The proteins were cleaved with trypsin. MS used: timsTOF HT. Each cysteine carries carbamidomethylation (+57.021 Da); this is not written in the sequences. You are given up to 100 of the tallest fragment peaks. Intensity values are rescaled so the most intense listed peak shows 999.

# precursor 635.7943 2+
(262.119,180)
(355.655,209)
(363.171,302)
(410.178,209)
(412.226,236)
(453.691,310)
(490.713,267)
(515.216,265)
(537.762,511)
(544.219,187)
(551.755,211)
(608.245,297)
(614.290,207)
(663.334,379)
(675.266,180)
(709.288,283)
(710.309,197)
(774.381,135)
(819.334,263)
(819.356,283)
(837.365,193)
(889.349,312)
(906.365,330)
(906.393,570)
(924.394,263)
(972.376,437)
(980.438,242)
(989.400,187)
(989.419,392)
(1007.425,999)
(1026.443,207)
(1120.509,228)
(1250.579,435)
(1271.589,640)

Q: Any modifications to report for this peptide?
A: None to report.

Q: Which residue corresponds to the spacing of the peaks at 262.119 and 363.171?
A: The spacing of 101.052 matches threonine (T), whose residue mass is 101.048.

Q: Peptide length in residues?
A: 12 residues.

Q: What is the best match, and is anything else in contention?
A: FNTMNTGASTIN
Match probability: 99%

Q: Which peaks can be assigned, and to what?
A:
- 663.334: y7
- 262.119: b2 +FN
- 363.171: b3 +T
- 608.245: b5 +MN
- 709.288: b6 +T
- 837.365: b8 +GA
- 924.394: b9 +S
- 819.356: b8-H2O
- 906.365: b9-H2O
- 1007.425: b10-H2O
- 1120.509: b11-H2O

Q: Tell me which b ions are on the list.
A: b2, b3, b5, b6, b8 and b9.

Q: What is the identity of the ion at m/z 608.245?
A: The peak at m/z 608.245 is b5: the first 5 residues (FNTMN), charge 1+.

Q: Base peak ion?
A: m/z 1007.425 represents b10-H2O, namely the first 10 residues (FNTMNTGAST), charge 1+ after loss of water.